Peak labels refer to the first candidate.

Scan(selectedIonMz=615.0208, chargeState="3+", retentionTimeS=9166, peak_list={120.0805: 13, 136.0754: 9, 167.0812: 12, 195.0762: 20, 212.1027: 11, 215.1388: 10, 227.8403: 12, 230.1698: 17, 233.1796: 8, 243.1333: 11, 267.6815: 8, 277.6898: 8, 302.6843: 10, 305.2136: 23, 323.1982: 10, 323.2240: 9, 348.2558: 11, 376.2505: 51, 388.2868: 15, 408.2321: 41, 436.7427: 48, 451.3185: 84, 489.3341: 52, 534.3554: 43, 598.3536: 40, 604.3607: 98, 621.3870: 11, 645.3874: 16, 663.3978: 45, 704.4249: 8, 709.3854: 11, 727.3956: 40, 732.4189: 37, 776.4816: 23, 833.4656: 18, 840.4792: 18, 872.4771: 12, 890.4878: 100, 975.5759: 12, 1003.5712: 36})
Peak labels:
  890.4878 b6
  604.3607 b3
  451.3185 y1
  489.3341 b2
  376.2505 b1
  663.3978 y3-CH4SO
  534.3554 y2-CH4SO
  727.3956 y3
  598.3536 y2
  732.4189 b4
  1003.5712 b7
  305.2136 tag ion
  776.4816 y4-CH4SO
  833.4656 b5
  840.4792 y4
  872.4771 b6-H2O
  975.5759 a7
  709.3854 y3-H2O
  348.2558 a1
  243.1333 int(LE)
  215.1388 int(LE-CO)
  704.4249 a4
Candidate: [TMTpro]-ALDQTGLLEM[Oxidation]K[TMTpro]
Match probability: 99%
Formula: C68[13C]14H141N15[15N]4O25S
Precursor mass error: -0.7 ppm
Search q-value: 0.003
Residues whose order the peaks leave open: none

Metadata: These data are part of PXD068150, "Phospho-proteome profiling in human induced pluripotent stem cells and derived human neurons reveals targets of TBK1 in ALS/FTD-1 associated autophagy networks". Species sampled: Homo sapiens. The sample: method: TMTpro 18-plex, Orbitrap HCD MS2. The sample was digested using trypsin. Fragmentation | HCD.